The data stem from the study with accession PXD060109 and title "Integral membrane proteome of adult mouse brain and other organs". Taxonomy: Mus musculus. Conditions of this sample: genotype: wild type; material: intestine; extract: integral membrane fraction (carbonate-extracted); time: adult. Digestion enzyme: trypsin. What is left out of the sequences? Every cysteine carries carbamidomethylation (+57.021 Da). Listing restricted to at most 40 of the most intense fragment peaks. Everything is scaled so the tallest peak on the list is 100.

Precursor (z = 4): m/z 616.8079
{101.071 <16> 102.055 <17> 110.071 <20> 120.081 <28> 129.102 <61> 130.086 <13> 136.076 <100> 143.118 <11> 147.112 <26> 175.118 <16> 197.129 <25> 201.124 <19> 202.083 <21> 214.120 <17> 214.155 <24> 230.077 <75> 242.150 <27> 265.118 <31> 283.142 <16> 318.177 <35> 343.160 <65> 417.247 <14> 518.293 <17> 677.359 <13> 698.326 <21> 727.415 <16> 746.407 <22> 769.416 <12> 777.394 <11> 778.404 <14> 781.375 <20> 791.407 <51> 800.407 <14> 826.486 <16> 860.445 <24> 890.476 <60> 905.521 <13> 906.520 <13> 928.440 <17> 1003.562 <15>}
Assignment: QLLQETEMM(+15.99)KEQVNDLDKQK
Estimated probability: 45%
Other contenders: QLLQETEM(+15.99)MKEQVNDLDKQK, probability 40%
The peaks do not settle the modification site.
From protein: Melanoma inhibitory activity protein 2 (Mia2, Q91ZV0); Residues: 821-840; Species: Mus musculus; Observed mass: 2463.202 Da
Peak labels for the first candidate: 147.112 [y1] | 518.293 [y4] | 746.407 [y6] | 860.445 [y7] | 242.150 [b2] | 129.102 [y1-18] | 130.086 [y1-17] | 101.071 [a1] | 214.155 [a2] | 102.055 [imm. E]
Likely also present: NDIVNM(+15.99)LVGNK (2+, m/z 616.82): 230.077 [b2] | 318.177 [y3] | 343.160 [b3] | 417.247 [y4] | 791.407 [y7] | 890.476 [y8] | 1003.562 [y9]